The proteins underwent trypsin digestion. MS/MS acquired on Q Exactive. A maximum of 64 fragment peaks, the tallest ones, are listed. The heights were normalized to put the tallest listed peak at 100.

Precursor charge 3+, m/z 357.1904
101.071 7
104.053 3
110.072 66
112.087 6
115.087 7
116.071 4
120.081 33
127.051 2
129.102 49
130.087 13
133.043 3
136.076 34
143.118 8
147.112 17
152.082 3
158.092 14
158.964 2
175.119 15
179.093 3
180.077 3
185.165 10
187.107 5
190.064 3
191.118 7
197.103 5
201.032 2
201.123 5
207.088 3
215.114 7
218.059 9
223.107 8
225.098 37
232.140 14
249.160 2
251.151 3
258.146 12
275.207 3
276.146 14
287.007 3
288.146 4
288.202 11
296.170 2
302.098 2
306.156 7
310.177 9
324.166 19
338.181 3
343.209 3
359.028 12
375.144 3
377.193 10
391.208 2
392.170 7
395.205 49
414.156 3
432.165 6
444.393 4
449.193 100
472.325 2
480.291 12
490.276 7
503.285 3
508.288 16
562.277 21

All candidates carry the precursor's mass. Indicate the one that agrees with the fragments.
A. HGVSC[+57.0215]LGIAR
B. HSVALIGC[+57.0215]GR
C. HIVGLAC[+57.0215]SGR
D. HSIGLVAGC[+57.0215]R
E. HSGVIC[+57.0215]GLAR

Option B, HSVALIGC[+57.0215]GR.

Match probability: 99%
Interpreted peaks:
Imm-H	110.072
Imm-R-NH3	112.087
Imm-C(cam)	133.043
y1-NH3	158.092
y1	175.119
SV internal	187.107
GC[+57.0215]-CO internal	190.064
a2	197.103
b2-H2O	207.088
y2-NH3	215.114
GC[+57.0215] internal	218.059
b2	225.098
y2	232.140
SVA internal	258.146
a3	296.170
b3-H2O	306.156
b3	324.166
y6++	338.181
y3-NH3	375.144
b4-H2O	377.193
y3	392.170
b4	395.205
y4-NH3	432.165
y4	449.193
a5	480.291
b5-H2O	490.276
b5	508.288
y5	562.277